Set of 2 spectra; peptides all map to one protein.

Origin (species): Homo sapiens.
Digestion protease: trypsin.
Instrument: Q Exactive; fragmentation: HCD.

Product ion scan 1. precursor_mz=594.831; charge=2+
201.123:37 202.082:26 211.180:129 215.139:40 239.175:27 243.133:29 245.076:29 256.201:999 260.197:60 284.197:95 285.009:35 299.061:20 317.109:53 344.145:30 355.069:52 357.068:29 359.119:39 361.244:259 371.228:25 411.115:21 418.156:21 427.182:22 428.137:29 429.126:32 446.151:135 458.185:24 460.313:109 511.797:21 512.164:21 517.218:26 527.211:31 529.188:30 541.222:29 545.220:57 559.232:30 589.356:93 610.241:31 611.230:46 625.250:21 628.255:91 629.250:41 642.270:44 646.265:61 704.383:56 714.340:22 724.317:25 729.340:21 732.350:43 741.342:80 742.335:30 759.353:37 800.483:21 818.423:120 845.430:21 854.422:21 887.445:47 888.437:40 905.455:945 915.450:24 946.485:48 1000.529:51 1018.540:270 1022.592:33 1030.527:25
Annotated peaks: 201.123 [internal-LS]; 202.082 [internal-SN]; 215.139 [internal-TI]; 245.076 [internal-DE]; 256.201 [a2+]; 260.197 [y2+]; 284.197 [b2+]; 317.109 [internal-SND]; 344.145 [internal-DEV]; 359.119 [internal-NDE]; 361.244 [y3+]; 371.228 [b3+]; 446.151 [internal-SNDE]; 458.185 [internal-NDEV]; 460.313 [y4+]; 589.356 [y5+]; 704.383 [y6+]; 729.340 [b6+]; 818.423 [y7+]; 887.445 [y8-H2O+]; 888.437 [y8-NH3+]; 905.455 [y8+]; 1000.529 [y9-H2O+]; 1018.540 [y9+]
Best hit: [Carbamidomethyl]-LLSNDEVTIK (85%); or another sequence or form (15%)

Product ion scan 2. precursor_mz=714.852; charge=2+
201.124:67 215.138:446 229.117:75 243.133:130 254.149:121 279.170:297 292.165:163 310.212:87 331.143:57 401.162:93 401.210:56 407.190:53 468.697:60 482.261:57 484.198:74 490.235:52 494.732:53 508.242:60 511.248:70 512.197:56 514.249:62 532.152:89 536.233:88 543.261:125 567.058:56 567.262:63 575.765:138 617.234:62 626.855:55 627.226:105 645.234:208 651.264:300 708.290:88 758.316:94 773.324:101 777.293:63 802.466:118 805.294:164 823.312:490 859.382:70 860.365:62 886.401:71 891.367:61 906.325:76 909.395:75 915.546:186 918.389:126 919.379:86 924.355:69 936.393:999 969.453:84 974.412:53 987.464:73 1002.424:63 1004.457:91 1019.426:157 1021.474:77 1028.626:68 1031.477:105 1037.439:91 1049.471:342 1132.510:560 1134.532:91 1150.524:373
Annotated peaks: 201.124 [internal-DL-CO]; 215.138 [internal-IT]; 229.117 [internal-DL]; 279.170 [y2+]; 292.165 [b2+]; 407.190 [b3+]; 468.697 [b8++]; 508.242 [a4+]; 536.233 [b4+]; 575.765 [b10++]; 651.264 [b5+]; 708.290 [b6+]; 805.294 [b7-H2O+]; 823.312 [b7+]; 918.389 [b8-H2O+]; 919.379 [b8-NH3+]; 936.393 [b8+]; 1031.477 [b9-H2O+]; 1049.471 [b9+]; 1132.510 [b10-H2O+]; 1150.524 [b10+]
Best hit: YKDEDGDLITIF (99%)

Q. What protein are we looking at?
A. Protein TFG (TFG, Q92734).

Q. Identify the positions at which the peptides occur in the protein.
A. LLSNDEVTIK (48-57), YKDEDGDLITIF (58-69).

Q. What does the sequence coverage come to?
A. Coverage 6% (22/400 residues).